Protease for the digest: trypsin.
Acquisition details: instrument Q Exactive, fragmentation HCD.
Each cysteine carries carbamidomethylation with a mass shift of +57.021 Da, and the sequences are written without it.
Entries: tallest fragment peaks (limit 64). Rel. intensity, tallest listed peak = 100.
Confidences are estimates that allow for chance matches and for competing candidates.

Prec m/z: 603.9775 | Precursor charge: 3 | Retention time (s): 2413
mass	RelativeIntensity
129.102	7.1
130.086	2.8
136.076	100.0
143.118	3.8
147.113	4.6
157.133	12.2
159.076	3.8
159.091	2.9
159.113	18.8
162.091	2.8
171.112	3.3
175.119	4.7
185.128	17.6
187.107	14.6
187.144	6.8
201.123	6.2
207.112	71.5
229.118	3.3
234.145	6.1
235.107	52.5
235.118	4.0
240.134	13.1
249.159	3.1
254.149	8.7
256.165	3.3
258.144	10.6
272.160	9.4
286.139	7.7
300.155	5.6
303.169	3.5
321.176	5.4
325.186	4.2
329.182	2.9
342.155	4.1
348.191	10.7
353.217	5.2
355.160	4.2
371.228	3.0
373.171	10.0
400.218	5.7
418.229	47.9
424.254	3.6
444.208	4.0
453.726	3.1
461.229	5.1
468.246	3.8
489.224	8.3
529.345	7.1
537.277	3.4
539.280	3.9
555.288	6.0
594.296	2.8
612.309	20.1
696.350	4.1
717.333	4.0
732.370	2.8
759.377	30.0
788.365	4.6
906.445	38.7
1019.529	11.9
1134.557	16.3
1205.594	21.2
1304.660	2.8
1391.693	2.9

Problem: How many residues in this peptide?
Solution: 17 amino acid residues.

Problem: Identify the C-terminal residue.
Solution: K = lysine.

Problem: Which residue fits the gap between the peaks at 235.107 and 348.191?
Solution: With a residue mass of 113.084, leucine or isoleucine (L/I) matches the gap of 113.084.

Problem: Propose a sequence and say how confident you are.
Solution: {"YALASVADIFFGHPSSK": "confident, 99%"}

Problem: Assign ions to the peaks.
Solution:
y1+ +K	147.11
y2+ +S	234.15
y3+ +S	321.18
y4+ +P	418.23
y5+ +H	555.29
y6+ +G	612.31
y7+ +F	759.38
y8+ +F	906.45
y8++	453.73
y9+ +I	1019.53
y10+ +D	1134.56
y11+ +A	1205.59
y12+ +V	1304.66
y13+ +S	1391.69
y13++	696.35
b2+ +YA	235.11
b3+ +L	348.19
y1-H2O+	129.10
y1-NH3+	130.09
y3-H2O+	303.17
y4-H2O+	400.22
y5-H2O+	537.28
y6-H2O+	594.30
a2+	207.11
int(VA-CO)	143.12
int(AL-CO)	157.13
int(AS)	159.08
int(SV-CO)	159.11
int(VA)	171.11
int(AL)	185.13
int(SV)	187.11
int(DI-CO)	201.12
int(DI)	229.12
int(HP)	235.12
int(ASV-H2O)	240.13
int(LAS-H2O)	254.15
int(ALA)	256.17
int(ASV)	258.14
int(LAS)	272.16
int(VAD)	286.14
int(ADI)	300.16
int(ASVA)	329.18
int(FGH)	342.16
int(LASV)	371.23
int(SVAD)	373.17
int(FFGH)	489.22
imm Y	136.08

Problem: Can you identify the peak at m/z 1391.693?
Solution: That's y13+ at m/z 1391.693, in other words the last 13 residues (SVADIFFGHPSSK), charge 1+.

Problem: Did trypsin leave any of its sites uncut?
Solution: It has none.